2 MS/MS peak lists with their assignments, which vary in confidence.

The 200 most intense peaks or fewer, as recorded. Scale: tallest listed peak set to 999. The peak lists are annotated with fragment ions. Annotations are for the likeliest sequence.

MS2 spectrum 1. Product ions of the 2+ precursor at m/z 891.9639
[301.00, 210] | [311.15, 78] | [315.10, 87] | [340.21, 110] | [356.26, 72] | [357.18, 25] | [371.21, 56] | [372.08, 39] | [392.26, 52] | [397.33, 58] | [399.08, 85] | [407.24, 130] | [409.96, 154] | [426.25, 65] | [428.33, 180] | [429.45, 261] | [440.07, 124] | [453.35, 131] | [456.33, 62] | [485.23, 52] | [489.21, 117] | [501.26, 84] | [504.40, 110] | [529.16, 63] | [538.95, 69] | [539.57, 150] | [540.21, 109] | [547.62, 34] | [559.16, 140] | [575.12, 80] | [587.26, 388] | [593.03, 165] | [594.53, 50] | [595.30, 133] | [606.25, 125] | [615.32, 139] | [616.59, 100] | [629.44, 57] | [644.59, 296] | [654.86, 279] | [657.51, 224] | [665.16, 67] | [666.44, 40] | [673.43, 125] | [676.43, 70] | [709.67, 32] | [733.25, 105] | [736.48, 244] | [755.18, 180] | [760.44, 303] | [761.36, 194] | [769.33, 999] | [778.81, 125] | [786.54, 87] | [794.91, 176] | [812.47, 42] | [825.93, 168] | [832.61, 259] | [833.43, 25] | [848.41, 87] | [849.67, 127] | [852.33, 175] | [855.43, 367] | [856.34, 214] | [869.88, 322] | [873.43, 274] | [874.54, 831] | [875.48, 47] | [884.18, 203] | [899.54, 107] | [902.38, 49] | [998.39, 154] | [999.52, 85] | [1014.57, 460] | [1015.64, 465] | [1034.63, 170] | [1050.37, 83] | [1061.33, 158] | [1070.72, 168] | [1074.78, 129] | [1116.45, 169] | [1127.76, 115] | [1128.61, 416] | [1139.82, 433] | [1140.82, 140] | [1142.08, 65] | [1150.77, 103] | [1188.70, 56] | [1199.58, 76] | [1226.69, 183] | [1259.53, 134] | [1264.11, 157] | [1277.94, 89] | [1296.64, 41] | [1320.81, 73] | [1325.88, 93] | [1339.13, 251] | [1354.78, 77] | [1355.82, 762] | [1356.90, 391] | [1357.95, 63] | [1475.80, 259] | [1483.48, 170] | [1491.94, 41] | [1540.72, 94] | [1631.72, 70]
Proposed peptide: no peptide assigned
Precursor neutral mass: 1781.913 Da

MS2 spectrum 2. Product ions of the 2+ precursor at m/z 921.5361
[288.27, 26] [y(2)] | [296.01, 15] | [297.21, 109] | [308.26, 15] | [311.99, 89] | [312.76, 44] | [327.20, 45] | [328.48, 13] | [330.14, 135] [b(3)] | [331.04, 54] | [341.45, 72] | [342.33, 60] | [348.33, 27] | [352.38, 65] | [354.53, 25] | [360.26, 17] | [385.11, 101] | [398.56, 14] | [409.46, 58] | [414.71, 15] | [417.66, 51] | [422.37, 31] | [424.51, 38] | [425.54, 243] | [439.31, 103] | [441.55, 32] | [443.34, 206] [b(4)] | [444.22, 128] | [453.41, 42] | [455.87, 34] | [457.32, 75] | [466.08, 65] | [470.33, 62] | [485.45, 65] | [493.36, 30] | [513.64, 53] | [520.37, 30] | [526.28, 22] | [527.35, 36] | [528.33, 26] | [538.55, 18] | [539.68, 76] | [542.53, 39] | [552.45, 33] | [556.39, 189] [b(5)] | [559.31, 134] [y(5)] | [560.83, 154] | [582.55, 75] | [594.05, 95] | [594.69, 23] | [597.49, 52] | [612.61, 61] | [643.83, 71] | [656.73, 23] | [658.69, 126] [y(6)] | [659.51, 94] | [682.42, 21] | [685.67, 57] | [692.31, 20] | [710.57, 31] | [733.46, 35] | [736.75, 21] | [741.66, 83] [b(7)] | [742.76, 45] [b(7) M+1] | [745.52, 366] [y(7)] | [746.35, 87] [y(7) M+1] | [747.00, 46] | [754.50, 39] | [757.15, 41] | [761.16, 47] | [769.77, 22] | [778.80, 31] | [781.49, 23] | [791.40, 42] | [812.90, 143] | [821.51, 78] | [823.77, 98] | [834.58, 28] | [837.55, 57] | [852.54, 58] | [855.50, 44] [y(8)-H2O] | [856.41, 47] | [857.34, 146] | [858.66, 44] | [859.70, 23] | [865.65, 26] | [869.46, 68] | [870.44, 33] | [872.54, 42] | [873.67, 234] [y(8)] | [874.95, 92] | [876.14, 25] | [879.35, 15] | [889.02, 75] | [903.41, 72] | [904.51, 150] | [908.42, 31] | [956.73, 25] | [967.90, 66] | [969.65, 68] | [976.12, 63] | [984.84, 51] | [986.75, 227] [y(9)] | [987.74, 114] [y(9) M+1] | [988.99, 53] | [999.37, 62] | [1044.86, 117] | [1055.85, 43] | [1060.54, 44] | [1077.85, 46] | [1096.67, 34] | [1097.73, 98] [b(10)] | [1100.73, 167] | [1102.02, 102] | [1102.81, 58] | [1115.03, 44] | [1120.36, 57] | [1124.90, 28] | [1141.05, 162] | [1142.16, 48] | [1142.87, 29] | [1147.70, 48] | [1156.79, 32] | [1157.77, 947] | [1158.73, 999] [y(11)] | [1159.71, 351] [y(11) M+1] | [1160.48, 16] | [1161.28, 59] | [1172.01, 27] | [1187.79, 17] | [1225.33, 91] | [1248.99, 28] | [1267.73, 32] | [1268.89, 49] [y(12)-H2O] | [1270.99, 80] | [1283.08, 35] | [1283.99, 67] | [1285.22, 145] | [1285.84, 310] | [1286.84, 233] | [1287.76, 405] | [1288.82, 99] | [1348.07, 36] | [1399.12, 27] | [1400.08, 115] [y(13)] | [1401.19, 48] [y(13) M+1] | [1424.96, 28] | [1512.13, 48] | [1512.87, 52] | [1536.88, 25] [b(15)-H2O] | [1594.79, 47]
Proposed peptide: TVELIKGN(+0.98)LQSVGLTLR (prob. 85%)
PTMs: deamidation on N8
Monoisotopic mass: 1841.0622 Da
Explained intensity: 29%
From protein: PDZ domain-containing protein 8 (Pdzd8, B9EJ80)
Position in protein: 365-381
Taxon: Mus musculus
Precursor neutral mass: 1841.058 Da

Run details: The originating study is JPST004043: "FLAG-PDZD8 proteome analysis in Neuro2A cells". Sample origin: Mus musculus. Anti-FLAG immunopurification from whole cell extracts, SDS-PAGE with silver staining, shotgun LC-MS/MS on an LTQ Orbitrap. The protease used was trypsin. Instrument of acquisition: LTQ Orbitrap. Fragment tolerance: 0.5 m/z.